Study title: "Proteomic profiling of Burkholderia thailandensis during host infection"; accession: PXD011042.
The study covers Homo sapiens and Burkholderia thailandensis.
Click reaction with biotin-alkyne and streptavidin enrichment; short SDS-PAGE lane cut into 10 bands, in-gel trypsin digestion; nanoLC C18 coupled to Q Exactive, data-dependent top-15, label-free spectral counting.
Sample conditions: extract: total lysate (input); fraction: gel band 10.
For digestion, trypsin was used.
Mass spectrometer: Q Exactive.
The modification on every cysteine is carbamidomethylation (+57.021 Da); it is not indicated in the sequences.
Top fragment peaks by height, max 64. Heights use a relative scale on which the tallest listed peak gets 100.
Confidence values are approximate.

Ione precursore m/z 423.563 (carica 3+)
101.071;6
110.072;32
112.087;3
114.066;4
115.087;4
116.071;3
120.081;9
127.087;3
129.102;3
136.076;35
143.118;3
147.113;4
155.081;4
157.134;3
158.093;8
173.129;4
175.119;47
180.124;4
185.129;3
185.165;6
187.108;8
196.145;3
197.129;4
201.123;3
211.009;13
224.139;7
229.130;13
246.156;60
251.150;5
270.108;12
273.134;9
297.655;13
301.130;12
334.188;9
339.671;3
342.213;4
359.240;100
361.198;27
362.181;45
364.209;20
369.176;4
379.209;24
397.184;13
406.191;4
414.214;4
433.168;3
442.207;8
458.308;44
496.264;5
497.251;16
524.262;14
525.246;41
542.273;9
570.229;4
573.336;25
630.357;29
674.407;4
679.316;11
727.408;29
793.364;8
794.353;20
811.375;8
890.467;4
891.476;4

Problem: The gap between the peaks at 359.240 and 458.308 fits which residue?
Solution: For a gap of 99.068, the match is valine (V), with residue mass 99.068.

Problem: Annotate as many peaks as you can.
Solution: y3+ (359.240), y2+ (246.156), y1+ (175.119), b3-NH3+ (362.181), y4+ (458.308), b4-NH3+ (525.246), immonium Y (136.076), immonium H (110.072), y6+ (630.357), y7+ (727.408), b3-H2O+ (361.198), y5+ (573.336), b3+ (379.209), b7-NH3+ (794.353), y7++ (364.209), b4-H2O+ (524.262), b7-H2O++ (397.184), y2-NH3+ (229.130), internal HY (301.130), internal PGD (270.108), b6-NH3+ (679.316), b4+ (542.273), internal HY-CO (273.134), b7-H2O+ (793.364), b7+ (811.375), y1-NH3+ (158.093), b2-H2O+ (224.139), a1+ (101.071), internal LH (251.150), y3++ (180.124), internal PG (155.081), internal PGDV (369.176), y3-NH3+ (342.213), y8+ isotope (891.476), y8+ (890.467), internal LHY (414.214), b7++ (406.191), internal IA-CO (157.134), internal IA (185.129), immonium R-NH3 (112.087), internal PG-CO (127.087), b6-H2O++ (339.671)

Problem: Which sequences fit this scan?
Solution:
  QLHYPGDVIAR, probability 0.99

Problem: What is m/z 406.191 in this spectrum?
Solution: Peak m/z 406.191 -> b7++: the first 7 residues (QLHYPGD), charge 2+.

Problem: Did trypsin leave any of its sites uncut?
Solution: None.